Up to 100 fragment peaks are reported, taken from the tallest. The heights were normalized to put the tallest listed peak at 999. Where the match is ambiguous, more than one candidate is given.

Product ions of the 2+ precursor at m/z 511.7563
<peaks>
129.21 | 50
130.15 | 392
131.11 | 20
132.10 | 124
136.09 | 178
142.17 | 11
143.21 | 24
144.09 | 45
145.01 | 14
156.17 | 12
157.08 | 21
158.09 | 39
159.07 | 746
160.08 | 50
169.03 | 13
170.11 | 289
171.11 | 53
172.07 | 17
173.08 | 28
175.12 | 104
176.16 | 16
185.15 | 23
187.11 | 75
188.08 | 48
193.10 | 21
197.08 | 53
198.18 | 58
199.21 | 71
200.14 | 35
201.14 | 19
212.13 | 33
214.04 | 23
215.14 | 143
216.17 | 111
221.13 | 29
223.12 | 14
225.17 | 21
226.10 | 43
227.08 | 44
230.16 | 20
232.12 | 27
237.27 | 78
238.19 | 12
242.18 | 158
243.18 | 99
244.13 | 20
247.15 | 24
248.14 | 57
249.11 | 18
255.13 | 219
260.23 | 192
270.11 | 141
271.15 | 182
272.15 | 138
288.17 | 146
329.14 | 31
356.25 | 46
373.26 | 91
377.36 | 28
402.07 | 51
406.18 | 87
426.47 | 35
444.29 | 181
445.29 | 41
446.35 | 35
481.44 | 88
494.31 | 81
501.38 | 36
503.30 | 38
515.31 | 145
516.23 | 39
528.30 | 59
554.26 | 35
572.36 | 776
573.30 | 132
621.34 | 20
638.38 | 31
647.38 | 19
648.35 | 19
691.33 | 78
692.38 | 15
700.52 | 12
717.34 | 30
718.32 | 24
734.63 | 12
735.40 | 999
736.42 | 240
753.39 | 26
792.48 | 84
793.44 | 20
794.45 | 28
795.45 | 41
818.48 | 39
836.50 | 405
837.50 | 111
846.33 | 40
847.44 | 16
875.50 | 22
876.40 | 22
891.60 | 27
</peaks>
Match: WTYGAATPR
Confidence in the match: confident
Mods: none; Calculated mass: 1021.4981 Da; Precursor error: -0.1 ppm; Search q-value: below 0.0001; From protein: Leucine--tRNA ligase (leuS, A0R7H5); Protein positions: 359-367; Protein's organism: Mycolicibacterium smegmatis; Order not shown by the fragments: T7-P8
Labelled peaks: 136.09 is imm(Y); 158.09 is y1-NH3+; 175.12 is y1+; 255.13 is y2-NH3+; 260.23 is a2+; 270.11 is b2-H2O+; 271.15 is b2-NH3+; 288.17 is b2+; 356.25 is y3-NH3+; 373.26 is y3+; 444.29 is y4+; 445.29 is y4+ M+1; 515.31 is y5+; 516.23 is y5+ M+1; 554.26 is y6-H2O+; 572.36 is y6+; 573.30 is y6+ M+1; 717.34 is y7-H2O+; 735.40 is y7+; 736.42 is y7+ M+1; 818.48 is y8-H2O+; 836.50 is y8+; 837.50 is y8+ M+1

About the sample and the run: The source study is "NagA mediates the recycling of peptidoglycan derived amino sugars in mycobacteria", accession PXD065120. In terms of species, the sample is from Mycolicibacterium smegmatis. Sample conditions: material: whole cells; medium: Middlebrook 7H9; time: mid-exponential phase (OD600 0.8); genotype: wild type. Enzyme: trypsin. For these measurements the instrument was Orbitrap Fusion. MS2 resolution: low (0.5 m/z tolerance).